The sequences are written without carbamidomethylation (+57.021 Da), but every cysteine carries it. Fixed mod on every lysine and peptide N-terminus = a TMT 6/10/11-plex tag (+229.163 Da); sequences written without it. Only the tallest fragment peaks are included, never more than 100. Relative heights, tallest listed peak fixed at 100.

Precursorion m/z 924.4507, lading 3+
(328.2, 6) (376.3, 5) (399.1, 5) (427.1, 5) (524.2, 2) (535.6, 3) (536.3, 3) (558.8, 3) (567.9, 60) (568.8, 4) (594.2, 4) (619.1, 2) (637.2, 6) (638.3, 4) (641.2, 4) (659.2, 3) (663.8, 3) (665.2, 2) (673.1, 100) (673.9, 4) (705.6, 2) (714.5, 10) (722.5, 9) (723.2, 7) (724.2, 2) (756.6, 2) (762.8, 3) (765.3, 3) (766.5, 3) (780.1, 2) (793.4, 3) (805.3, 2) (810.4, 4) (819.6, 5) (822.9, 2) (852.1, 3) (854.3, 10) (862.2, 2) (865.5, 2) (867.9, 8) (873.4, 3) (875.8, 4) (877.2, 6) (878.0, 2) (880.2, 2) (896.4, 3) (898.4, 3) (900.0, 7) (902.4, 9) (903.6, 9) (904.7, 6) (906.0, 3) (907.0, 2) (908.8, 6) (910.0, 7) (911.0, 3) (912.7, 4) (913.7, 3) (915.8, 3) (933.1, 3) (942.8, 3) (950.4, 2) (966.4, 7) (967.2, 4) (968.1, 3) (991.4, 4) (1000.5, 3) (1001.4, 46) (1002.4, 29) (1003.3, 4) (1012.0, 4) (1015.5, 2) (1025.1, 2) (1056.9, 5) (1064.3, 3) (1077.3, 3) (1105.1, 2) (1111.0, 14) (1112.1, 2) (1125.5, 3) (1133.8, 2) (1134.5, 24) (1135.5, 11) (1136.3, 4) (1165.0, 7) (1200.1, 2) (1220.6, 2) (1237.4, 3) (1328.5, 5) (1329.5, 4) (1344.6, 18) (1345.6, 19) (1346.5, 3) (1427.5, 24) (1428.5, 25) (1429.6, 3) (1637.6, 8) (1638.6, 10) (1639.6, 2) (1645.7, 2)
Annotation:
* 376.3 = y1
* 594.2 = y3
* 723.2 = y4
* 966.4 = y6
* 1134.5 = y8
* 567.9 = y8(2+)
* 1344.6 = y10
* 673.1 = y10(2+)
* 722.5 = y11(2+)
* 1001.4 = b6
* 1328.5 = b9
* 1427.5 = b10
* 714.5 = b10(2+)
* 762.8 = b11(2+)
* 1637.6 = b12
* 867.9 = b13(2+)
* 903.6 = b14(2+)
* 427.1 = b2-H3PO4
* 854.3 = b14-H3PO4(2+)
* 724.2 = y4 13C
* 967.2 = y6 13C
* 1002.4 = b6 13C
* 1135.5 = y8 13C
* 1428.5 = b10 13C
Proposed peptide: QS(ph)SFEIPDDVPLPAGWEM(ox)AK
Probability correct: 65%
Could also be: QSS(ph)FEIPDDVPLPAGWEM(ox)AK, probability 35%
Too few site-determining ions to place the modification firmly.
Protein match: Transcriptional coactivator YAP1 (YAP1, P46937) | Protein's organism: Homo sapiens | Observed mass: 2770.330 Da

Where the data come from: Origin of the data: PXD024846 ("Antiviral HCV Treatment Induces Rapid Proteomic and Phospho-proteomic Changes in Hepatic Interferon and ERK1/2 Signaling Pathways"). Material from Homo sapiens was analysed. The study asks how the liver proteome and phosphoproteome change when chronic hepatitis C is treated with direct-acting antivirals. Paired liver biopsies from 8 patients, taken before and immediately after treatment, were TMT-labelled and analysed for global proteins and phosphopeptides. Instrument | Orbitrap Fusion. Expect fragment mass errors of up to 0.5 m/z.